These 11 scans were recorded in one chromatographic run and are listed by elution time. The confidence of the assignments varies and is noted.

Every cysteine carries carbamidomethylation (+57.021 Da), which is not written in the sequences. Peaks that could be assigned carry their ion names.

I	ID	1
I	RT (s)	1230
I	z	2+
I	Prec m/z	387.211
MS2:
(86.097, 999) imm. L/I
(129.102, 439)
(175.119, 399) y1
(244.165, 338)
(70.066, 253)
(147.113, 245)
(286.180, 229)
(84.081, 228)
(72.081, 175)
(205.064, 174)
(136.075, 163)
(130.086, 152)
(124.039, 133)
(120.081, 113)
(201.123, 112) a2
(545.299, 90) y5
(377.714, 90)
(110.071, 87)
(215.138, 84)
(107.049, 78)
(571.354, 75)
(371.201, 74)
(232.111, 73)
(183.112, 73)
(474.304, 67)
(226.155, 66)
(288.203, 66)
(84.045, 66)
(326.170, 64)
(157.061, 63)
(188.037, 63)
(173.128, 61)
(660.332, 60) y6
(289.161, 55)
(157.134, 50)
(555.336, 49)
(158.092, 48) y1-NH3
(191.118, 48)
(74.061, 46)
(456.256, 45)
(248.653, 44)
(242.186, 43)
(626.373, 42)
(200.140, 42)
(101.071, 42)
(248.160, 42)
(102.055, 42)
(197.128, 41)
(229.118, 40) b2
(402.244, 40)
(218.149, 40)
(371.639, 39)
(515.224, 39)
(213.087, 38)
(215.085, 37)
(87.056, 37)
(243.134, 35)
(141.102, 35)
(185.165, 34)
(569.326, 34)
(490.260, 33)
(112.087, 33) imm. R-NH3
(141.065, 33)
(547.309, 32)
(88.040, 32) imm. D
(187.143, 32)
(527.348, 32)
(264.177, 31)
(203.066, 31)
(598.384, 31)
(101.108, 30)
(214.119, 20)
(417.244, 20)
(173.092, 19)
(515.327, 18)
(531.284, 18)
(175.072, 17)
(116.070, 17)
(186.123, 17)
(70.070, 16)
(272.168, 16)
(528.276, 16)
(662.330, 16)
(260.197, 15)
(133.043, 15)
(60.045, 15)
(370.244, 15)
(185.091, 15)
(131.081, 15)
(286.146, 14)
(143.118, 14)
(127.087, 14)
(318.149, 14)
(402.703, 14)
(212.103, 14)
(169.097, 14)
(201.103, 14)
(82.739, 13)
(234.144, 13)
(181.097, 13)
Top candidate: LDDALAR, 0.20 / IDDALAR, 0.20
The sequence fits with Ile and with Leu.

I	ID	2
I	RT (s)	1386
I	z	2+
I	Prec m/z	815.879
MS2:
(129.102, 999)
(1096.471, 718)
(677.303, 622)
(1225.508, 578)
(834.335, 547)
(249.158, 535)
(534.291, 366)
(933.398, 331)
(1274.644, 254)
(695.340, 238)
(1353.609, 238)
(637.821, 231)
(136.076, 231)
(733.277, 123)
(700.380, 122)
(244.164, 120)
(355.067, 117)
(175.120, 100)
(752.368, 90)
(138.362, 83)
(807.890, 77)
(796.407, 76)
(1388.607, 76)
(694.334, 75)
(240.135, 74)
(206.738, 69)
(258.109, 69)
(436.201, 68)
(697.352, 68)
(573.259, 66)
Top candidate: not identified

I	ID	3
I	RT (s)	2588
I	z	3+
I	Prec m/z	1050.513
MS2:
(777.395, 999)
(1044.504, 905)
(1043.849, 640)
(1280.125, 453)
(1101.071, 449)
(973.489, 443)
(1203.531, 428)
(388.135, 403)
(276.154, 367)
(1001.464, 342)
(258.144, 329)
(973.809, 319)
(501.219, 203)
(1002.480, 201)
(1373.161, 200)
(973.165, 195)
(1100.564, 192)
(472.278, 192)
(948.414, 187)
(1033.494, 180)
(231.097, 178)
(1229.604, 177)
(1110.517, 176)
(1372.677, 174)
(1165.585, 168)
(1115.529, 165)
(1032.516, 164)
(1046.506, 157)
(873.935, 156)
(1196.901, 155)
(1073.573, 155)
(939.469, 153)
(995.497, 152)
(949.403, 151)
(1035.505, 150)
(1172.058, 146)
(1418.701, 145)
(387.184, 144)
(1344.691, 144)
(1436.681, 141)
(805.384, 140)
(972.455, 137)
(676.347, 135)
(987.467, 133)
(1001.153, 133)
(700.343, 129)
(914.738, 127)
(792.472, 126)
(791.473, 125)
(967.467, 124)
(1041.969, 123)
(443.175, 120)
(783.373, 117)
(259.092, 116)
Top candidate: unassigned

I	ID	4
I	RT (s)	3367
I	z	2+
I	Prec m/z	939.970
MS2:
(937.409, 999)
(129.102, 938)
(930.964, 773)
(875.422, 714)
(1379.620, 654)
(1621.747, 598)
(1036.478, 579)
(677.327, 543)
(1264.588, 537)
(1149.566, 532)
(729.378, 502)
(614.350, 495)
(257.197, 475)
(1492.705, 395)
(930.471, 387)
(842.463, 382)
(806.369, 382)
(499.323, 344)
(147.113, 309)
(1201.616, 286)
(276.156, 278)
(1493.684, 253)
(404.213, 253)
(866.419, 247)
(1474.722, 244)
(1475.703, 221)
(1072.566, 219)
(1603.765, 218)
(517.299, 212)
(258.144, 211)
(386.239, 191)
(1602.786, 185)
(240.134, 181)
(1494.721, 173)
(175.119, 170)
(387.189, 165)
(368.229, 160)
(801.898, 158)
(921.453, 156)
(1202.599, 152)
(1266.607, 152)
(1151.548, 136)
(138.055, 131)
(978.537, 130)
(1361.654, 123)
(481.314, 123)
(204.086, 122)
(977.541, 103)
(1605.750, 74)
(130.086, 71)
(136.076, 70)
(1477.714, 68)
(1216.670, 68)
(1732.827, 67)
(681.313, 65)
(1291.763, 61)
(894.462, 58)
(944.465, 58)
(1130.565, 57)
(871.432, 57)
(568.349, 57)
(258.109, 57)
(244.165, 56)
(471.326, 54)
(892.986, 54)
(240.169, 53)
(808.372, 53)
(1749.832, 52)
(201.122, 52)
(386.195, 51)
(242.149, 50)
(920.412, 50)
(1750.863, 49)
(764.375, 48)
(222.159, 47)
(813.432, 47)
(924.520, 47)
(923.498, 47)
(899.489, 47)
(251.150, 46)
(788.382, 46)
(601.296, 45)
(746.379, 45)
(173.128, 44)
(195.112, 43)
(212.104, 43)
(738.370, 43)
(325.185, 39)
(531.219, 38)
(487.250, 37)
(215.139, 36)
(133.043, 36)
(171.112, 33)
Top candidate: unidentified

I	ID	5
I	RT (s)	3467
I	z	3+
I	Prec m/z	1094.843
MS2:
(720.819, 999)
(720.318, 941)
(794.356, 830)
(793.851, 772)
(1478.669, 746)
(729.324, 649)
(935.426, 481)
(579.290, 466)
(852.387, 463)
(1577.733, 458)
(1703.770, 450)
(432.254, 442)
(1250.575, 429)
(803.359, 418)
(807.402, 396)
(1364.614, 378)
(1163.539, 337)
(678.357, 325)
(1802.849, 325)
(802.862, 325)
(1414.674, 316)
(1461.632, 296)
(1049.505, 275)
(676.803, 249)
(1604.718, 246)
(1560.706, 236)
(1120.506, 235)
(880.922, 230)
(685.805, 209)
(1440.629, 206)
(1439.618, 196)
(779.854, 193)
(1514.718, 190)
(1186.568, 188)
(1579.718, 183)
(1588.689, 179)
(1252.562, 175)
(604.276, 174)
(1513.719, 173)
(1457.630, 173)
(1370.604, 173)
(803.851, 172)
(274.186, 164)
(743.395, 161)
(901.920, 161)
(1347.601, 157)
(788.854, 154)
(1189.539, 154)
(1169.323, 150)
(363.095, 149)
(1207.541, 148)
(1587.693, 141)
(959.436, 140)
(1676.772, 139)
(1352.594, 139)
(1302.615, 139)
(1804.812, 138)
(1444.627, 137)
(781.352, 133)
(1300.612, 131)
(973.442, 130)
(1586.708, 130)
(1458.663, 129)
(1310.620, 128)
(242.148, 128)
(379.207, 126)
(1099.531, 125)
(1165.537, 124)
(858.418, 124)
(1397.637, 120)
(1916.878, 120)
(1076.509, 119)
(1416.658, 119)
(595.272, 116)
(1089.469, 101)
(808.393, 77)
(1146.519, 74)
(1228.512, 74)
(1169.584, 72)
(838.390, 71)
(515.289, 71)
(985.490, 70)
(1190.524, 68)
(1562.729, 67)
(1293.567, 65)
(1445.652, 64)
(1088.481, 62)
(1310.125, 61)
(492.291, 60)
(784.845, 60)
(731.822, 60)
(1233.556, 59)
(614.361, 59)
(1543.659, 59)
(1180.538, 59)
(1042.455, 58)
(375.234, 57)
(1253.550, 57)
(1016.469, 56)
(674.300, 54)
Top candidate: no peptide assigned

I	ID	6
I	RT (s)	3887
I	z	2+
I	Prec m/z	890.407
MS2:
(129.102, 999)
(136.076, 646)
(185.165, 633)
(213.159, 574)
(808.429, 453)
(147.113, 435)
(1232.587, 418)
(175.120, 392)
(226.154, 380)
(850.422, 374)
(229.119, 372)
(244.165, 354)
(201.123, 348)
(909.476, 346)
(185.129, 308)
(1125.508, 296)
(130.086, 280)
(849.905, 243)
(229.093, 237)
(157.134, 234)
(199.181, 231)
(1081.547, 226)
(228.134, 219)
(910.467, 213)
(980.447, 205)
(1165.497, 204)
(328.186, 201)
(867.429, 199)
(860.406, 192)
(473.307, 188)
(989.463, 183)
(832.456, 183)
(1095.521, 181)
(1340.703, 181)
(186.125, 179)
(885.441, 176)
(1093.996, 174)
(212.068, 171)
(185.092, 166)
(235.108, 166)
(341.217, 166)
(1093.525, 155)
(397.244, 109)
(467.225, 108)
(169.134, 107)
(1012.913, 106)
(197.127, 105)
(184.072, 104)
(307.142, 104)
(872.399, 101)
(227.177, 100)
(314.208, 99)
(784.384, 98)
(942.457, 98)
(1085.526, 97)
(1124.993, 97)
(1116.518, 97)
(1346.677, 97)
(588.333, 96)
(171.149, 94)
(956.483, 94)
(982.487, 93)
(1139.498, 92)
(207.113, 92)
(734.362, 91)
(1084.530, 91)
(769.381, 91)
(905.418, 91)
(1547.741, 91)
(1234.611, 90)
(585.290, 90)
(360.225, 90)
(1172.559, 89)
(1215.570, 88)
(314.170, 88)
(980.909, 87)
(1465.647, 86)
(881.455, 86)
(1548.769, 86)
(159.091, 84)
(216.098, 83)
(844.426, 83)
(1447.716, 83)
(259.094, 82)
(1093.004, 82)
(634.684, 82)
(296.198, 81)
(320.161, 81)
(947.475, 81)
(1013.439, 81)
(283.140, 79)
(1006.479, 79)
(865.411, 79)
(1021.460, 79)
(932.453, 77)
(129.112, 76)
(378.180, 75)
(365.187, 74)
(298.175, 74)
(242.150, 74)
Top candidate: none found

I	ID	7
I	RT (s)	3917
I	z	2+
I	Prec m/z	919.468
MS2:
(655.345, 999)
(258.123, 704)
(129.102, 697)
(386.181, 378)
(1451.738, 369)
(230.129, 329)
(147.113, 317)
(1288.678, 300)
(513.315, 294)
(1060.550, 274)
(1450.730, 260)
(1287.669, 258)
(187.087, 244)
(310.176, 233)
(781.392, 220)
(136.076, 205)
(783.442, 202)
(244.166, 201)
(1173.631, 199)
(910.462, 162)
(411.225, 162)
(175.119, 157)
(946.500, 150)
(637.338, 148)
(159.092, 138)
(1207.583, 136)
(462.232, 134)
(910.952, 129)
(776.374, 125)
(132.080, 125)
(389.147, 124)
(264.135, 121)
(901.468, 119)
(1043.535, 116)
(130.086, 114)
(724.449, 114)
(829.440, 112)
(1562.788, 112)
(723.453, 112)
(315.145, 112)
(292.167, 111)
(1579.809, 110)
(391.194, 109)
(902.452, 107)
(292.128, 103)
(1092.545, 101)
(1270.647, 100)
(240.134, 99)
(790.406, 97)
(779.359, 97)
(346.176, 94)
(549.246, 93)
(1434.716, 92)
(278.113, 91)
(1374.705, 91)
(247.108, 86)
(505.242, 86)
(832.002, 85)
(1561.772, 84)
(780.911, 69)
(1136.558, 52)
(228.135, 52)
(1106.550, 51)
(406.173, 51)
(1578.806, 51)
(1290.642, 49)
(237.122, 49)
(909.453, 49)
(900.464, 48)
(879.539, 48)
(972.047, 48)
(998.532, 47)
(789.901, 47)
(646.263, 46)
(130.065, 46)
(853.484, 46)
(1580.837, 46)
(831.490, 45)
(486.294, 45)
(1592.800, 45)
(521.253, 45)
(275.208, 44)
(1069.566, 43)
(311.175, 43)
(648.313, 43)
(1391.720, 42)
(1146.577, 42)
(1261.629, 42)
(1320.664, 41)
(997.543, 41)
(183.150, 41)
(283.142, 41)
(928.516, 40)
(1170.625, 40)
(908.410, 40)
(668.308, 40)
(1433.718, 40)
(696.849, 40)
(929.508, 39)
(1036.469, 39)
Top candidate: none found
A peptide near this m/z would explain some peaks: AWQYNLNYKPFTYK/2 at m/z 918.46, with y1 at 147.113, b2 at 258.123, y2 at 310.176, b3 at 386.181, y3 at 411.225, b4 at 549.246, y5 at 655.345, b6 at 776.374, y6 at 783.442, y7 at 946.500, y8 at 1060.550, y9 at 1173.631, y10 at 1287.669, y11 at 1450.730

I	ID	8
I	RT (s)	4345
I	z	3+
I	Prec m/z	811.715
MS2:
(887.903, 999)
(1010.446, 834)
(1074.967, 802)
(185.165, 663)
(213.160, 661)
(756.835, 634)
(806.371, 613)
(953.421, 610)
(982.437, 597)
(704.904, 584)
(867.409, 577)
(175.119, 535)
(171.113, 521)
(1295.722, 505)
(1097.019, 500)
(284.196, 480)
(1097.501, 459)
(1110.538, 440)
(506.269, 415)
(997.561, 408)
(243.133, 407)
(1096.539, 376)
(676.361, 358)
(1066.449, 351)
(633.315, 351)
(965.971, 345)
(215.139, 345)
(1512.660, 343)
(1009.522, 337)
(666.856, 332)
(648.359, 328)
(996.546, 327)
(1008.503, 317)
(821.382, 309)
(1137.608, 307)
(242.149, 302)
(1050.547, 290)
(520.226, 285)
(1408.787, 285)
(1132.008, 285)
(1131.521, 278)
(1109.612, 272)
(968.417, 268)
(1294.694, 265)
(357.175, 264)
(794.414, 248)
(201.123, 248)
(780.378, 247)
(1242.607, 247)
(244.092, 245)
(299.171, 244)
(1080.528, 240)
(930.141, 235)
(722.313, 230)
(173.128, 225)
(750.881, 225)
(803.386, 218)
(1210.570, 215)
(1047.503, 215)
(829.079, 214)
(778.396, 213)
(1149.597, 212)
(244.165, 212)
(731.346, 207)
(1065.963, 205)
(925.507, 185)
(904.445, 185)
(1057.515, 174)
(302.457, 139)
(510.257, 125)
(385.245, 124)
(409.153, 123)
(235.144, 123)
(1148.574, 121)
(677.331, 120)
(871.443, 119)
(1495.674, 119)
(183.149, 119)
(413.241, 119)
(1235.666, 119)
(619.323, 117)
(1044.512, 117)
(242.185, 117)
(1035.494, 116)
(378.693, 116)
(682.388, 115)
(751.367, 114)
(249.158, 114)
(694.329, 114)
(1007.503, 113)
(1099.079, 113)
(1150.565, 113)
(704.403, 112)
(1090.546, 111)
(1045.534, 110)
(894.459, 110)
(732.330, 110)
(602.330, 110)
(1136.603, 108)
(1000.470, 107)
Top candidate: no confident match
A peptide near this m/z would explain some peaks: GLLENMYVCNQKDSFLNCAR/3 at m/z 811.38, with b2 at 171.113, y1 at 175.119, b3 at 284.196, b4 at 413.241, y4 at 520.226, y5 at 633.315, y6 at 780.378, b7 at 821.382, y7 at 867.409, y8 at 982.437, y9 at 1110.538, y12 at 1512.660

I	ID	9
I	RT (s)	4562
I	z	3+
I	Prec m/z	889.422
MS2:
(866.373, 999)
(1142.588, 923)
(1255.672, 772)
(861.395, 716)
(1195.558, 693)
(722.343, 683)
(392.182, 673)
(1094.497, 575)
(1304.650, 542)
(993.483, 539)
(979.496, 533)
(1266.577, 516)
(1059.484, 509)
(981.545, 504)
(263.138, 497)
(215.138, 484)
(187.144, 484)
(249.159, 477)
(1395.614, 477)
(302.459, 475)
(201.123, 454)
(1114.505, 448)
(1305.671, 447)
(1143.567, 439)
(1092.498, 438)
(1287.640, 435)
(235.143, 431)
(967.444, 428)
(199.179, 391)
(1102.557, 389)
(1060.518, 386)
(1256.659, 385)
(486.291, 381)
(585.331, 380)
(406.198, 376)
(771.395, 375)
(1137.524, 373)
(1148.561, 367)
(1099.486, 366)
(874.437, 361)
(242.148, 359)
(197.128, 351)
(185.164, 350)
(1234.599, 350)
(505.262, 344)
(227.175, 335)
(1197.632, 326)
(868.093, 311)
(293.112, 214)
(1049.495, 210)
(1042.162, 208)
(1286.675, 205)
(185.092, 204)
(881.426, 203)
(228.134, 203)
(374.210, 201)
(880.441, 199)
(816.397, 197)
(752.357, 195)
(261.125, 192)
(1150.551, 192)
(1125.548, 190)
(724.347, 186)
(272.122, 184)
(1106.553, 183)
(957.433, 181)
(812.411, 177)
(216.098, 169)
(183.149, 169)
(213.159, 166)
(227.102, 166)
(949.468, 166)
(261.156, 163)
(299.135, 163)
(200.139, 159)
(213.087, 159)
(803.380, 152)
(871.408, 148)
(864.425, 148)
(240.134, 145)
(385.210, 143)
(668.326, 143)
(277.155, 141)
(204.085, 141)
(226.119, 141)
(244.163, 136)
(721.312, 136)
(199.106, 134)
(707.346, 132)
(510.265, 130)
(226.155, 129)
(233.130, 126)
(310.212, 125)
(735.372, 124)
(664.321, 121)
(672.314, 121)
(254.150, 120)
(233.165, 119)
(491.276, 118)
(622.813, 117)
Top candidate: none found

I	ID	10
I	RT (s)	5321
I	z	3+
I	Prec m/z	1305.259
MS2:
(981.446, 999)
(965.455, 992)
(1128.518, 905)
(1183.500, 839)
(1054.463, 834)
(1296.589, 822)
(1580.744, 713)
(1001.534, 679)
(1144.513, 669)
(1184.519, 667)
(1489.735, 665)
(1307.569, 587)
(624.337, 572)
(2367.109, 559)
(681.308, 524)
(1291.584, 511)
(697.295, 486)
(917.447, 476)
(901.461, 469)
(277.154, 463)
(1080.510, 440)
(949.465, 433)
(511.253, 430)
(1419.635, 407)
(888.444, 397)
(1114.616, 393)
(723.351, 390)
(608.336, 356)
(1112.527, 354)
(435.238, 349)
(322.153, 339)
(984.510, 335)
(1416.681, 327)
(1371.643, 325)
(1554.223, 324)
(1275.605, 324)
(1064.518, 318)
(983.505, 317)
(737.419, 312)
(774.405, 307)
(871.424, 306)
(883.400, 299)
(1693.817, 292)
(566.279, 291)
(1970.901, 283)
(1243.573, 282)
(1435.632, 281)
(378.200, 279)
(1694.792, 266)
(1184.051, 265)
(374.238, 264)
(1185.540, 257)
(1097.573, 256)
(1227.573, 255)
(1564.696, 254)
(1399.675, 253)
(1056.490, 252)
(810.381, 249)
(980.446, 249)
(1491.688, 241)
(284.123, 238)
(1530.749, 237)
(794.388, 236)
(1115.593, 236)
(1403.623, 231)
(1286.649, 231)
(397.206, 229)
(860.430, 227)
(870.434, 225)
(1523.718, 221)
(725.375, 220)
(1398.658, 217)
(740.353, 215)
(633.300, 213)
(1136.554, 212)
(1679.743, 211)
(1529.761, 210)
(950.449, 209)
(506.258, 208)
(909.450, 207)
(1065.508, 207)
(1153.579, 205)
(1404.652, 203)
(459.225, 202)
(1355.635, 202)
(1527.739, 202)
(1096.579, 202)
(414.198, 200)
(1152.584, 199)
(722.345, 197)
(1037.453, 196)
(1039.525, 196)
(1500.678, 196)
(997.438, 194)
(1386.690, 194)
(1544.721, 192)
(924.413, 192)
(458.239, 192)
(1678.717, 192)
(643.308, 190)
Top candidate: not identified
A peptide near this m/z would explain some peaks: IYTPEGLNILGNMIEGNADSMNEQYYGNIDM[Oxidation]LM[Oxidation]R/3 at m/z 1304.59, with b2 at 277.154, y2 at 322.153, b3 at 378.200, y3 at 435.238, b7 at 774.405, y6 at 810.381, b8 at 888.444, y8 at 981.446, b9 at 1001.534, b10 at 1114.616, y9 at 1144.513, y10 at 1307.569, y11 at 1435.632, y13 at 1678.717

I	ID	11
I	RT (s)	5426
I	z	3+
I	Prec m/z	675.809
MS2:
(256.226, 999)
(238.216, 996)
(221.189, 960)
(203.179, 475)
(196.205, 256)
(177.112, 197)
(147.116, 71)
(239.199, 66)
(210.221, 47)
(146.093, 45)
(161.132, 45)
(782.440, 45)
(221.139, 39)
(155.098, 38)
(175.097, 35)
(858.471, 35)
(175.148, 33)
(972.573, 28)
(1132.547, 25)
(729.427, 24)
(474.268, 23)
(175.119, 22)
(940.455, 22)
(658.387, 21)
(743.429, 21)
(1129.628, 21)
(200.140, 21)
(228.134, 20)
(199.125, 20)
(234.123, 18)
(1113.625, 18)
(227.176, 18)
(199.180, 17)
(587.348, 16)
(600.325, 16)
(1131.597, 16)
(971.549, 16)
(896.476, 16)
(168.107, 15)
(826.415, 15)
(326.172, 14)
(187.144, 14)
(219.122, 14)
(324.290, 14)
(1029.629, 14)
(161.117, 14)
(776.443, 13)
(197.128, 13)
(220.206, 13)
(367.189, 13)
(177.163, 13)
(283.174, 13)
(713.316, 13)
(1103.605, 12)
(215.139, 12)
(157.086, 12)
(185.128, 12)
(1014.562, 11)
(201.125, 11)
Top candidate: unknown

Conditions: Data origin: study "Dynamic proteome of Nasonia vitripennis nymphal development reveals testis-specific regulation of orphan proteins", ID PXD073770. The material is from Nasonia vitripennis. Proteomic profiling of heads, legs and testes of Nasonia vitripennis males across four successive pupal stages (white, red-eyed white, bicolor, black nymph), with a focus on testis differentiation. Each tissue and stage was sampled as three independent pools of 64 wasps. Protein cleavage by trypsin. Instrument: Q Exactive HF.